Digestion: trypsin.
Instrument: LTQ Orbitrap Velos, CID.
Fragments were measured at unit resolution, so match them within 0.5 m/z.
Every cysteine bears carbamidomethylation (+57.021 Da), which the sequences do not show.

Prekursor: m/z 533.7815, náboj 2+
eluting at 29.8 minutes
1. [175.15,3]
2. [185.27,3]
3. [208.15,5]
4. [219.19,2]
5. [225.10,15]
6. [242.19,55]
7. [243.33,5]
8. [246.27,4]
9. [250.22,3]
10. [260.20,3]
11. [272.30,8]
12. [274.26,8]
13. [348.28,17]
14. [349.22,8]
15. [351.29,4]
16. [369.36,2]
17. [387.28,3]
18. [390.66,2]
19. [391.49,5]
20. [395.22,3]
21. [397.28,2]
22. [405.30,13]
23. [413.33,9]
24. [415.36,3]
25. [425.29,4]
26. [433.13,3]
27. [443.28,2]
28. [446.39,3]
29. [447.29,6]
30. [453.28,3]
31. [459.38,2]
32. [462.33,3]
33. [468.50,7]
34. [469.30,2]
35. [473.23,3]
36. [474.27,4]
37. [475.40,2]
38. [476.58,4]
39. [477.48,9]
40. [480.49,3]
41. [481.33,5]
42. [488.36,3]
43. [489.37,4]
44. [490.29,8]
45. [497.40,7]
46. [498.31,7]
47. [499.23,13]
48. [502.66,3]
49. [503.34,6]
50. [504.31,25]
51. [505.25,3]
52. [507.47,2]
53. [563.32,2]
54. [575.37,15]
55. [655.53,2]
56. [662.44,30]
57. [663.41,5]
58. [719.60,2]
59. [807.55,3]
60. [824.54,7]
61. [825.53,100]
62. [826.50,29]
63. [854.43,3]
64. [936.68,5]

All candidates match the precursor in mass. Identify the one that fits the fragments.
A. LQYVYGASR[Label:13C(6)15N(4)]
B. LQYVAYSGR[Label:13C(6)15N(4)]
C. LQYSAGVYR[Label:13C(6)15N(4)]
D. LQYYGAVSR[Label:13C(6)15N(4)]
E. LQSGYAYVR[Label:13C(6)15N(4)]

C (LQYSAGVYR[Label:13C(6)15N(4)]). Counting the matched b and y ions gives 10 for A, 11 for B, 13 for C, 10 for D and 7 for E.

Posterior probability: 0.99
Marked peaks:
y(1)	185.27
b(2)-NH3	225.10
b(2)	242.19
y(2)	348.28
b(3)-H2O	387.28
b(3)	405.30
y(7)^2	413.33
y(3)	447.29
b(4)-H2O	474.27
y(8)^2	477.48
y(4)	504.31
y(4)+i	505.25
b(5)	563.32
y(5)	575.37
y(6)	662.44
y(6)+i	663.41
y(7)-H2O	807.55
y(7)	825.53
y(7)+i	826.50